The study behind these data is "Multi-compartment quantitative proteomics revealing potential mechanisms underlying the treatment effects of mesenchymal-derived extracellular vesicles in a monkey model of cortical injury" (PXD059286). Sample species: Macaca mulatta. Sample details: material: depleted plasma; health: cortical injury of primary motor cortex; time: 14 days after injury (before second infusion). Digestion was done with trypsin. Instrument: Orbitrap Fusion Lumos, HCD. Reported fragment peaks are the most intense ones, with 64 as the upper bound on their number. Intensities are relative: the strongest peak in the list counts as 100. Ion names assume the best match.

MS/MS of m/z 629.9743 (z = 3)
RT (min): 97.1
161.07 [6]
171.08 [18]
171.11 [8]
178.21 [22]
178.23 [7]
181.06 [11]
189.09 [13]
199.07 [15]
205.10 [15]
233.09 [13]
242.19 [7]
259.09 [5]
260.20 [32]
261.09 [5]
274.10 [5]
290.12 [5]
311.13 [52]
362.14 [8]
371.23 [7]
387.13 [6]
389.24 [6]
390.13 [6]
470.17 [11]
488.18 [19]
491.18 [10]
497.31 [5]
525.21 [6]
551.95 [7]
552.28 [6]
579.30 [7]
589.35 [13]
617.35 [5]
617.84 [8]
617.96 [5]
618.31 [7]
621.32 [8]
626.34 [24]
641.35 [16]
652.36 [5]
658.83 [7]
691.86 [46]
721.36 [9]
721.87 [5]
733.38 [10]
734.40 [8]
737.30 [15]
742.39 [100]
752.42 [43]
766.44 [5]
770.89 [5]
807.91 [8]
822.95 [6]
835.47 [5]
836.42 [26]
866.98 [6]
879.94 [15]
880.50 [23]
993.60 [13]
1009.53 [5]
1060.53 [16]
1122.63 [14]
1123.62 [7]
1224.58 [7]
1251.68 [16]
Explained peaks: {"y2": 260.20, "y3": 389.24, "y5": 589.35, "y6": 752.42, "y8": 993.60, "y8^2+": 497.31, "y9": 1122.63, "y10": 1251.68, "y10^2+": 626.34, "y11^2+": 691.86, "y12^2+": 742.39, "y13^2+": 807.91, "y14^2+": 836.42, "y15^2+": 879.94, "b3": 274.10, "y2-H2O": 242.19, "y3-H2O": 371.23, "y6-H2O": 734.40, "y12-H2O^2+": 733.38, "b2-H2O": 199.07, "b4-H2O": 387.13, "b5-H2O": 488.18, "a2": 189.09, "internal-MT-CO": 205.10, "internal-MT": 233.09, "internal-EE": 259.09, "internal-ME": 261.09, "internal-GMT": 290.12, "internal-TME": 362.14, "internal-MEE": 390.13, "internal-TMEE": 491.18}
Sequence: ESGMTMEELKYSLELK
Conf.: very high, 99%
Theoretical neutral mass: 1886.9006 Da
Precursor mass error: +0.3 ppm
Matched intensity: 61%
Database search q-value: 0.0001
Precursor neutral mass: 1886.901 Da
Order taken from the database: L9-K10, S12-L13, L15-K16